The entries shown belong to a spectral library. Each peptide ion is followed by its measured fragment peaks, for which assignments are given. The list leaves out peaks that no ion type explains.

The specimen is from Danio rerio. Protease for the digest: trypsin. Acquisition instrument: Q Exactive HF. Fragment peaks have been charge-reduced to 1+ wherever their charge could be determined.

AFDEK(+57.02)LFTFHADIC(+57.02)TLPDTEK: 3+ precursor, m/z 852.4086
191.118 22 a(2)
213.087 5 PD internal
217.082 5 DT internal
219.113 8 b(2)
258.144 6 y(2)-18
263.103 4 FD internal
274.123 13 IC(+57.02) internal
276.156 6 y(2)
314.135 5 PDT internal
334.140 13 b(3)
377.203 19 y(3)
443.180 7 PDTE internal
571.272 7 y(5)-18
647.322 6 b(10)^2+
647.817 6 b(10)^2+ isotope
702.367 10 y(6)
761.386 15 b(6)
803.416 15 y(7)
846.396 6 precursor-18^3+
908.447 9 b(7)
918.430 11 b(15)-18^2+
963.447 40 y(8)
991.482 7 b(8)-18
1009.494 5 b(8)
1038.501 8 y(17)-17^2+
1047.016 4 y(17)^2+
1076.529 21 y(9)
1111.542 8 y(18)^2+
1138.549 14 b(9)-18
1156.571 15 b(9)
1169.066 9 y(19)^2+
1191.556 32 y(10)
1262.594 49 y(11)
1364.659 13 b(11)
1399.657 28 y(12)
1479.693 48 b(12)
1794.839 22 y(15)
1907.928 25 y(16)
2205.081 5 y(18)-17
2337.105 6 y(19)
2338.104 17 y(19) isotope
2555.214 100 precursor
Confidence: good